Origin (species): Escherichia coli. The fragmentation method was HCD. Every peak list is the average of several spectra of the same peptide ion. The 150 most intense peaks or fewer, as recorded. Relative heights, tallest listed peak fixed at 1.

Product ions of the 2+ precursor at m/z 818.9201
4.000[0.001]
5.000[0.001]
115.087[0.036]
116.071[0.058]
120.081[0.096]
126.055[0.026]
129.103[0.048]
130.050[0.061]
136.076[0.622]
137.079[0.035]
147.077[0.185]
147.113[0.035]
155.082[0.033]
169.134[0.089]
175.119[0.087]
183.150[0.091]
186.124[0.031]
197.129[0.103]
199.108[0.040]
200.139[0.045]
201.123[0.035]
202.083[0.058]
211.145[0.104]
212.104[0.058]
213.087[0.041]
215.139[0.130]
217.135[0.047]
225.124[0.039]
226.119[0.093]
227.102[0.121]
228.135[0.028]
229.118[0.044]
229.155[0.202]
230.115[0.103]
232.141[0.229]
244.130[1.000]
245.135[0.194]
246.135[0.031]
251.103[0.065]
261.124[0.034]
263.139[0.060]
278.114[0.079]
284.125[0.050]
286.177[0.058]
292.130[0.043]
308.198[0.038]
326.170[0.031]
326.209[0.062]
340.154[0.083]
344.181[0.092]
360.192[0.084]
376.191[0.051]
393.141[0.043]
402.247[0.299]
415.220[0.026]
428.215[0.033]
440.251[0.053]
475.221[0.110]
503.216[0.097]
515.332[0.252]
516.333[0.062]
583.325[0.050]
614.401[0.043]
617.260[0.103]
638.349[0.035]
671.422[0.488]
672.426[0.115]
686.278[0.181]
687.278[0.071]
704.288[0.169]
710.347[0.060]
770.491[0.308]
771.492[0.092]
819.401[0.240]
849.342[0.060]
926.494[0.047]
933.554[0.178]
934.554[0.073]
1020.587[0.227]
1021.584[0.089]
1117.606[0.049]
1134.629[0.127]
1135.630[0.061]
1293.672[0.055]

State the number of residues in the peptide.
15 residues.

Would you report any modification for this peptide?
Yep: cyclisation to pyroglutamate on Q1.

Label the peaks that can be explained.
175.119 = y1 +R | 232.141 = y2 +G | 402.247 = y4 +GI | 515.332 = y5 +I | 614.401 = y6 +V | 671.422 = y7 +G | 770.491 = y8 +V | 933.554 = y9 +Y | 1020.587 = y10 +S | 1134.629 = y11 +N | 225.124 = b2 +Q[Gln->pyro-Glu]L | 340.154 = b3 +D | 503.216 = b4 +Y | 617.260 = b5 +N | 704.288 = b6 +S | 1117.606 = y11-NH3 | 686.278 = b6-H2O | 849.342 = b7-H2O | 197.129 = a2 | 475.221 = a4 | 201.123 = int. LD-CO | 202.083 = int. NS | 228.135 = int. GIG | 229.118 = int. LD | 251.103 = int. SY | 263.139 = int. YV | 278.114 = int. YN | 393.141 = int. DYN | 136.076 = imm. Y | 137.079 = imm. Y isotope | 516.333 = y5 isotope | 672.426 = y7 isotope | 687.278 = b6-H2O isotope | 771.492 = y8 isotope | 934.554 = y9 isotope | 1021.584 = y10 isotope | 1135.630 = y11 isotope

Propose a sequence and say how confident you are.
Q[Gln->pyro-Glu]LDYNSYVGVIGIGR - 99%

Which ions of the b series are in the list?
b2, b3, b4, b5 and b6.